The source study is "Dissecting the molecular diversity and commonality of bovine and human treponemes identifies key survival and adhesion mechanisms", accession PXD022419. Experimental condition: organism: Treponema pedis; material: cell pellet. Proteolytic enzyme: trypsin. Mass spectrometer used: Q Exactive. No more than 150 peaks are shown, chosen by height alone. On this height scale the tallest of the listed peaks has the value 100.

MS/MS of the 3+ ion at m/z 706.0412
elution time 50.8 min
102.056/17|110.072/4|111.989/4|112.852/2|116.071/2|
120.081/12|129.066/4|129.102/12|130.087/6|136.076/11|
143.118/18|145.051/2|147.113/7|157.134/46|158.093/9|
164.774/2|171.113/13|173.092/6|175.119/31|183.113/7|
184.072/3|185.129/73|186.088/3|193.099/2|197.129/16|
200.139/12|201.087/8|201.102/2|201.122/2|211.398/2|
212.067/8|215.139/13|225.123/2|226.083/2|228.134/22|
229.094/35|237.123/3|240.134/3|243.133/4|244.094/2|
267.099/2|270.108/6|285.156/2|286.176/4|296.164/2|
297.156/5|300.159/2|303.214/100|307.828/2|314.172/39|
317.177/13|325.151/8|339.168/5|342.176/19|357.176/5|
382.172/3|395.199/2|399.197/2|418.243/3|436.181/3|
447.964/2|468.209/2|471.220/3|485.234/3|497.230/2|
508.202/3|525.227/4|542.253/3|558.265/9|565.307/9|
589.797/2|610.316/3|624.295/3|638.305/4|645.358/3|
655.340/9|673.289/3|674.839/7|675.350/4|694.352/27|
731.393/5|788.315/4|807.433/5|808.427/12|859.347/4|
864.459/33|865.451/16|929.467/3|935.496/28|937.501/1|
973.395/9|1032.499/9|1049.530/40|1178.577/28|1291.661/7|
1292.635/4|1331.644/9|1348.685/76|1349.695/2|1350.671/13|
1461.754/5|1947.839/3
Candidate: IAEINNIGLENAGIEFDKR (99%)
Theoretical neutral mass: 2115.0960 Da; Precursor error: +2.7 ppm; Intensity explained: 78%; Residues whose order the peaks leave open: I1-A2, I4-N6
Ions assigned: 102.06 imm. E, 120.08 imm. F, 129.07 int. AG, 143.12 int. IG-CO, 157.13 a2, 158.09 y1-NH3, 171.11 int. IG, 173.09 int. AE-CO, 175.12 y1, 185.13 b2, 186.09 int. NA, 200.14 int. IN-CO, 201.09 int. AE, 215.14 int. EI-CO, 225.12 int. EI-H2O, 226.08 int. EN-H2O, 228.13 int. IN, 229.09 int. NN, 243.13 int. EI, 244.09 int. EN, 285.16 int. NIG, 286.18 a3, 296.16 b3-H2O, 303.21 y2, 314.17 b3, 339.17 y5-NH3 2+, 342.18 int. INN, 357.18 int. EIN, 399.20 int. NNIG, 418.24 y3, 471.22 int. EINN, 565.31 y4, 589.80 y10 2+, 638.31 b6-NH3, 655.34 b6, 674.84 y12 2+, 694.35 y5, 731.39 y13 2+, 807.43 y6, 808.43 b8-NH3, 864.46 y7, 935.50 y8, 1032.50 y9-NH3, 1049.53 y9, 1178.58 y10, 1291.66 y11, 1292.64 b13-NH3, 1331.64 y12-NH3, 1348.69 y12, 1349.70 y12 isotope, 1461.75 y13